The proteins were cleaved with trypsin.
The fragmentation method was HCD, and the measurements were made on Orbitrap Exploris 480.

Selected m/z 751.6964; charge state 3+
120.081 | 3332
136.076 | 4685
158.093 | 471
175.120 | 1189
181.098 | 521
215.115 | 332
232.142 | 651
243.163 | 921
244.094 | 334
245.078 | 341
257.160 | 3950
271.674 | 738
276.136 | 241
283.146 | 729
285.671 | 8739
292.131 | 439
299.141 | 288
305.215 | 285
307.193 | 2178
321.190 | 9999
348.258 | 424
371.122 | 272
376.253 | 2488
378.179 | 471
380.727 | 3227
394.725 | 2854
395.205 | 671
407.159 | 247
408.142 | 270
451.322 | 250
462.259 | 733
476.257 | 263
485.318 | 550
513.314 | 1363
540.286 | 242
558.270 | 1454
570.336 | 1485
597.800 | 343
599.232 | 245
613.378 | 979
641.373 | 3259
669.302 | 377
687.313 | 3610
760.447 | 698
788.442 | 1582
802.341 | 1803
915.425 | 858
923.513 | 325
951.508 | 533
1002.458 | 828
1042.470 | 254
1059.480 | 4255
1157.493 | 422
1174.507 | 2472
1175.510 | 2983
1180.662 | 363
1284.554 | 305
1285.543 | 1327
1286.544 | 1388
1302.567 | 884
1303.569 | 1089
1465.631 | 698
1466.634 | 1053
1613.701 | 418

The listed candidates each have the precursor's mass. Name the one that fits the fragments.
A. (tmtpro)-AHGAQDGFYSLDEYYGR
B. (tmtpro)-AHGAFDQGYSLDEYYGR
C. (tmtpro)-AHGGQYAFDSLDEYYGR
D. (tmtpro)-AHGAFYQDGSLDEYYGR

D
Matching the b and y ions to the spectrum gives 15 for A, 18 for B, 13 for C and 25 for D.

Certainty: high, 99%
Fragment annotation: 321.190 b4++; 285.671 b3++; 136.076 Y immonium; 1059.480 y9; 257.160 b2++; 687.313 y5; 120.081 F immonium; 641.373 b4; 1175.510 y10 13C; 394.725 b5++; 376.253 b1; 1174.507 y10; 802.341 y6; 788.442 b5; 570.336 b3; 558.270 y4; 1286.544 y11-NH3 13C; 513.314 b2; 1285.543 y11-NH3; 175.120 y1; 1303.569 y11 13C; 1466.634 y12 13C; 613.378 a4; 1302.567 y11; 915.425 y7; 1002.458 y8; 760.447 a5; 1465.631 y12; 395.205 y3; 232.142 y2; 485.318 a2; 951.508 b6; 158.093 y1-NH3; 378.179 y3-NH3; 292.131 int YQ; 348.258 a1; 669.302 y5-H2O; 597.800 b8++; 245.078 int DE; 244.094 int QD; 215.115 y2-NH3; 923.513 a6; 1284.554 y11-H2O; 305.215 cleaved tag; 408.142 int DEY; 476.257 b6++; 407.159 int YQD; 540.286 b7++; 276.136 int GAF